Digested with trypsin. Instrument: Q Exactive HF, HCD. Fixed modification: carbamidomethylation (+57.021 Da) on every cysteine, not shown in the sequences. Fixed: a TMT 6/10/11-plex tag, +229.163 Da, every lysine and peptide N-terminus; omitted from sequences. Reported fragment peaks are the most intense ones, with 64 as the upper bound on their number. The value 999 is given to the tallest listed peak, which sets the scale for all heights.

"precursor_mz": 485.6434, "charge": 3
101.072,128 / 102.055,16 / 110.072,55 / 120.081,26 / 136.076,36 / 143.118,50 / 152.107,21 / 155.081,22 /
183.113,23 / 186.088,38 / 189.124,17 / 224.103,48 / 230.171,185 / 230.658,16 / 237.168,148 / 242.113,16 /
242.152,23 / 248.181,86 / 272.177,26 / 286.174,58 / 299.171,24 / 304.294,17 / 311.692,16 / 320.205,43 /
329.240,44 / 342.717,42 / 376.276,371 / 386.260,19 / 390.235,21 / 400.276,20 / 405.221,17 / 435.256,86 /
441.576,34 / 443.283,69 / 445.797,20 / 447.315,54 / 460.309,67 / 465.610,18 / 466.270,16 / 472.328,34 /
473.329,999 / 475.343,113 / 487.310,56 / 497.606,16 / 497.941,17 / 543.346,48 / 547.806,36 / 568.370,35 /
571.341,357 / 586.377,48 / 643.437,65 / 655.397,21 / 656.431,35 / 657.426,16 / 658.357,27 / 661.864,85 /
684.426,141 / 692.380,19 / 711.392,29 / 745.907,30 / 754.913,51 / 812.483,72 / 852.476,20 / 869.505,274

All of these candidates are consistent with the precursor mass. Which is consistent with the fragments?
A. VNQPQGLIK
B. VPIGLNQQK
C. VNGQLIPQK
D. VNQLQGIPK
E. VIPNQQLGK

D, that is, VNQLQGIPK. Matched b and y ions per candidate: 4 for A, 2 for B, 3 for C, 10 for D and 2 for E.

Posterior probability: 99%
Fragment ions:
101.072 Q immonium
186.088 QG internal
230.171 tag ion
237.168 y2 2+
242.152 QL internal
299.171 LQG internal
329.240 b1
376.276 y1
443.283 b2
473.329 y2
543.346 a3
571.341 b3
643.437 y4
656.431 a4
684.426 b4
812.483 b5
852.476 b6-NH3
869.505 b6